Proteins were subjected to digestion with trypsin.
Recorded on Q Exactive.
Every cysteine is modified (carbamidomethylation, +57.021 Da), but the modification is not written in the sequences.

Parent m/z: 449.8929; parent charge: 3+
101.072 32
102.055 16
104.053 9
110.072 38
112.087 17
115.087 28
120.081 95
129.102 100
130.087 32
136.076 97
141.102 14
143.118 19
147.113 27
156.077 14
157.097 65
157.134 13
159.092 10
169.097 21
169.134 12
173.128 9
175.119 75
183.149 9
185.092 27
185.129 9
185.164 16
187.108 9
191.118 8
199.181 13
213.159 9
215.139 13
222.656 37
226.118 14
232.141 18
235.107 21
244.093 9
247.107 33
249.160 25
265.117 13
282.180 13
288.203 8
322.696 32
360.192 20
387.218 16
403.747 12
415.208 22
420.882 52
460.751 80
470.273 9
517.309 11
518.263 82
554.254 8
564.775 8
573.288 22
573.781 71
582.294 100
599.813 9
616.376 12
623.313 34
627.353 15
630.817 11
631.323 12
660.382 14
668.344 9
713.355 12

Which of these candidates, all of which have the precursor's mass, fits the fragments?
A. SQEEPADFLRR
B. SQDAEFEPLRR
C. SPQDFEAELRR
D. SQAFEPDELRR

C, that is, SPQDFEAELRR. Looking at matched b and y ions, we get 3 for A, 3 for B, 9 for C and 3 for D.

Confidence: 99%
Ion assignments: y9^2 = 582.294, imm. F = 120.081, y8^2 = 518.263, y7^2 = 460.751, y1 = 175.119, y9-NH3^2 = 573.781, a2 = 157.097, y10^3 = 420.882, y3^2 = 222.656, y5^2 = 322.696, imm. Q = 101.072, b2 = 185.092, y9-H2O^2 = 573.288, imm. R-NH3 = 112.087, y6^2 = 387.218, imm. E = 102.055, y5-NH3 = 627.353, internal-PQ = 226.118, y10^2+i = 631.323, y10^2 = 630.817, internal-QD = 244.093, internal-AELR = 470.273